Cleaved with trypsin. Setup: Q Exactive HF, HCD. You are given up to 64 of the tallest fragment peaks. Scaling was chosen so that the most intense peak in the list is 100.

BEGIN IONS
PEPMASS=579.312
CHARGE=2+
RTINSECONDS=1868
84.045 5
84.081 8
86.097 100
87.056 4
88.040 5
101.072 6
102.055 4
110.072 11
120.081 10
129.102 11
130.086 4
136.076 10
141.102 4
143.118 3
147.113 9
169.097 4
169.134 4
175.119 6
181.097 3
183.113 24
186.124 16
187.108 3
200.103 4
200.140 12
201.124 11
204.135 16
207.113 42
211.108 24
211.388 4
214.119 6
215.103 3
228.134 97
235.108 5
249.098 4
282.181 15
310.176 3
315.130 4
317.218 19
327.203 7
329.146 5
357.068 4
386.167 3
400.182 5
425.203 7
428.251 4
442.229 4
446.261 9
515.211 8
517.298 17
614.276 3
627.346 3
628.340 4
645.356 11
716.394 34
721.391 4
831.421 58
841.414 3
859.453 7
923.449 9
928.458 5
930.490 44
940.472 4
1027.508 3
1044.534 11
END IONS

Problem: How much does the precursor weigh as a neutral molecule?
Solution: The calculation (m/z − 1.00728) × 2 returns 1156.609 Da.

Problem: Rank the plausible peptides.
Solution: LNVDAQAELGK
Estimated confidence: 99%

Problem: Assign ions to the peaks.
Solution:
E-H2O immonium 84.05
K-NH3 immonium 84.08
L/I immonium 86.10
N immonium 87.06
D immonium 88.04
Q immonium 101.07
E immonium 102.06
y1-H2O 129.10
y1-NH3 130.09
y1 147.11
y2-H2O 186.12
y2-NH3 187.11
int(AQ) 200.10
a2 200.14
y2 204.14
b2-NH3 211.11
int(NV) 214.12
int(VD) 215.10
b2 228.13
b3-NH3 310.18
int(DAQ) 315.13
y3 317.22
b3 327.20
int(NVD) 329.15
int(DAQA) 386.17
int(NVDA) 400.18
b4-NH3 425.20
y4-H2O 428.25
b4 442.23
y4 446.26
y5 517.30
y6-H2O 627.35
y6 645.36
y7 716.39
y8 831.42
y9 930.49
y10-NH3 1027.51
y10 1044.53